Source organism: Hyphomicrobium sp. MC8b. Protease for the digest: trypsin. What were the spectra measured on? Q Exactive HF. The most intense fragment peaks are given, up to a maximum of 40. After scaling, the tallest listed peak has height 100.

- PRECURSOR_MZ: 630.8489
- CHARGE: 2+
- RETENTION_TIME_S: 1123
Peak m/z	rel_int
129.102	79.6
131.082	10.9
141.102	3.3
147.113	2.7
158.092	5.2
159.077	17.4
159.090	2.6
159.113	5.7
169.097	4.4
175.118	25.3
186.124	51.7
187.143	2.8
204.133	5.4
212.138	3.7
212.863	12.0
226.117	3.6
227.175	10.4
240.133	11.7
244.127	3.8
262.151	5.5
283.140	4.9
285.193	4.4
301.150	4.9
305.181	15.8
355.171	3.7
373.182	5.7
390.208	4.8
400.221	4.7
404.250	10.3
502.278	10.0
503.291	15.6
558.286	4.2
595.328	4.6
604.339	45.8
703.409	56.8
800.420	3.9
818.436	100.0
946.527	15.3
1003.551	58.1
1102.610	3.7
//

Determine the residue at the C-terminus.
Arginine (R)

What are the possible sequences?
ASVGKDVTLQSR [99%]

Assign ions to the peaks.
[(175.118, "y(1)"), (262.151, "y(2)"), (390.208, "y(3)"), (503.291, "y(4)"), (604.339, "y(5)"), (703.409, "y(6)"), (818.436, "y(7)"), (946.527, "y(8)"), (1003.551, "y(9)"), (502.278, "y(9)++"), (1102.610, "y(10)"), (595.328, "y(11)++"), (159.077, "b(2)"), (558.286, "b(6)"), (158.092, "y(1)-NH3"), (373.182, "y(3)-NH3"), (800.420, "y(7)-H2O"), (240.133, "b(3)-H2O"), (131.082, "a(2)"), (186.124, "internal-GK"), (244.127, "internal-KD"), (285.193, "internal-VGK"), (301.150, "internal-GKD"), (400.221, "internal-VGKD")]

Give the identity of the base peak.
m/z 818.436 = y(7); the last 7 residues (DVTLQSR), charge 1+.

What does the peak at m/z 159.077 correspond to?
Ion: b(2). m/z: 159.077. Corresponds to the first 2 residues (AS), charge 1+.

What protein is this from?
ATP synthase subunit delta (atpH, N0B895, Hyphomicrobium denitrificans), residues 138 to 149.

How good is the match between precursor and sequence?
A theoretical m/z of 630.8490 puts the error at -0.1 ppm.